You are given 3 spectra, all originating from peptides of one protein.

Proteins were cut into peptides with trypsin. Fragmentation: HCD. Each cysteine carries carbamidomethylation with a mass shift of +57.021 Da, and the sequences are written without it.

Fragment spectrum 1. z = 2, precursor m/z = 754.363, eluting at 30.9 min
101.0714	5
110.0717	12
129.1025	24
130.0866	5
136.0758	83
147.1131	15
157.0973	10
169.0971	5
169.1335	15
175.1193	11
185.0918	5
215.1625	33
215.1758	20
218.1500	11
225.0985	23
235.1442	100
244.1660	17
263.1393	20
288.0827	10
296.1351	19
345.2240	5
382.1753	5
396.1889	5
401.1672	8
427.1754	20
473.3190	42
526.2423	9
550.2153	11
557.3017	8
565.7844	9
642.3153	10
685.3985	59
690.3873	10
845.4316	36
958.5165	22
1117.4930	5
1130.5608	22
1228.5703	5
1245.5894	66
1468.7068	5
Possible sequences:
1. YVDGDLCPDGIRK, very high, 99%
Annotation: 147.1131: y1 +K; 473.3190: y4 +GIR; 685.3985: y6 +PD; 845.4316: y7 +C; 958.5165: y8 +L; 1130.5608: y10 +GD; 565.7844: y10++; 1245.5894: y11 +D; 263.1393: b2 +YV; 550.2153: b5 +DGD; 129.1025: y1-H2O; 130.0866: y1-NH3; 1228.5703: y11-NH3; 235.1442: a2; 288.0827: int DGD; 401.1672: int DGDL; 136.0758: immonium Y

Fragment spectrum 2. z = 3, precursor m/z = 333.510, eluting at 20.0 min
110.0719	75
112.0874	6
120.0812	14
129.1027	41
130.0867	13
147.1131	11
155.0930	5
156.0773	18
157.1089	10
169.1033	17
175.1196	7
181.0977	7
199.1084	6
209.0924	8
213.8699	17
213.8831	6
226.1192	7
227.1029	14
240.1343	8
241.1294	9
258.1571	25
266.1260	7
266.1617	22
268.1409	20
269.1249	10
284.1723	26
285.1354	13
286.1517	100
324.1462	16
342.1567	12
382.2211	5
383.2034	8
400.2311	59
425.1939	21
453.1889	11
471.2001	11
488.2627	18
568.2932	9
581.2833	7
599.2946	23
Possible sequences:
1. REPQGFHK, very high, 99%
Annotation: 147.1131: y1 +K; 284.1723: y2 +H; 488.2627: y4 +GF; 286.1517: b2 +RE; 383.2034: b3 +P; 129.1027: y1-H2O; 130.0867: y1-NH3; 266.1617: y2-H2O; 599.2946: y5-NH3; 268.1409: b2-H2O; 269.1249: b2-NH3; 258.1571: a2; 199.1084: int EP-CO; 209.0924: int EP-H2O; 226.1192: int PQ; 227.1029: int EP; 285.1354: int FH; 342.1567: int GFH; 110.0719: immonium H; 112.0874: immonium R-NH3; 120.0812: immonium F

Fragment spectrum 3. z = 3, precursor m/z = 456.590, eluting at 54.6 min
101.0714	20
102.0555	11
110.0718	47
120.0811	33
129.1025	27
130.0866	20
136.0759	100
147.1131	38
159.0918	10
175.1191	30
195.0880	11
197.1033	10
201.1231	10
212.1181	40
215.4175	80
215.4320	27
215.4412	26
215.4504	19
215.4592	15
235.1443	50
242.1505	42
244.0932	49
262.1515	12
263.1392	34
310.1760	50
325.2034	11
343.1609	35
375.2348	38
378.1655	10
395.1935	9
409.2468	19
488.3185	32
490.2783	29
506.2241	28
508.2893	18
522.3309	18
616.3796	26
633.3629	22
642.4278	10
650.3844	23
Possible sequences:
1. YVDQVLQLVYK, very high, 99%
Annotation: 147.1131: y1 +K; 310.1760: y2 +Y; 409.2468: y3 +V; 522.3309: y4 +L; 650.3844: y5 +Q; 263.1392: b2 +YV; 378.1655: b3 +D; 506.2241: b4 +Q; 129.1025: y1-H2O; 130.0866: y1-NH3; 633.3629: y5-NH3; 235.1443: a2; 343.1609: int VDQ; 101.0714: immonium Q; 136.0759: immonium Y

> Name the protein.
Cation-independent mannose-6-phosphate receptor (IGF2R, P11717, Homo sapiens).